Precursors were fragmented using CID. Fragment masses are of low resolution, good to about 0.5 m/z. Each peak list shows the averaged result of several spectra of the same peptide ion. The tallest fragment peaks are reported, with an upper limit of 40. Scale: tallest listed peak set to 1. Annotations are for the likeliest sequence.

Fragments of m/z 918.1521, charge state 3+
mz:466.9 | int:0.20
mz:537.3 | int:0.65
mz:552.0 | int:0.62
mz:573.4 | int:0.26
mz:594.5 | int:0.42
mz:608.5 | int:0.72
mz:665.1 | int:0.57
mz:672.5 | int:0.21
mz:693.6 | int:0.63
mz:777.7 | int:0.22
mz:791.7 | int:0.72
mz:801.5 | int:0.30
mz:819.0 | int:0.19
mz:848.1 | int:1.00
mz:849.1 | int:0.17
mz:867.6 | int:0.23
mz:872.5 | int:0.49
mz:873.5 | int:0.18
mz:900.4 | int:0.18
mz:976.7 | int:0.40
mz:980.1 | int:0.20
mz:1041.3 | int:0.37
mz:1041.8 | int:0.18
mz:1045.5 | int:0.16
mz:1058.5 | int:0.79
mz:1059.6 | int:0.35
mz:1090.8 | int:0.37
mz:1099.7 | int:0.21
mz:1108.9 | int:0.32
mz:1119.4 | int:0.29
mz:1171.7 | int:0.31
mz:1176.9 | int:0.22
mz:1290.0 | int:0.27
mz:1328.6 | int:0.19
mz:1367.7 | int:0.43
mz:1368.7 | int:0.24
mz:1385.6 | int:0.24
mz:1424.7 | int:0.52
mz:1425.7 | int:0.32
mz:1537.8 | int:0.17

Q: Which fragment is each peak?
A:
- y5+, 573.4
- y6+, 672.5
- y7+, 801.5
- y8+, 872.5
- y9+, 1058.5
- y10+, 1171.7
- y12+, 1367.7
- y13+, 1424.7
- y14+, 1537.8
- y20++, 1108.9
- b5+, 537.3
- b8++, 466.9
- b9+, 1045.5
- b10++, 552.0
- b11++, 608.5
- b12+, 1328.6
- b12++, 665.1
- b13+, 1385.6
- b13++, 693.6
- b15++, 791.7
- b16++, 848.1
- b18++, 976.7
- b19++, 1041.3
- b20++, 1090.8
- b21++, 1119.4
- b22++, 1176.9
- b24++, 1290.0
- y20-H2O++, 1099.7
- y8+ 13C, 873.5
- y9+ 13C, 1059.6
- y12+ 13C, 1368.7
- y13+ 13C, 1425.7

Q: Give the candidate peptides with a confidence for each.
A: Q[-17.0265]RGPDEEHLGILGPVIWAEVGDIIR, almost certain, 99%

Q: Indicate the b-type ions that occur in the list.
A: b5, b8, b9, b10, b11, b12, b13, b15, b16, b18, b19, b20, b21, b22 and b24.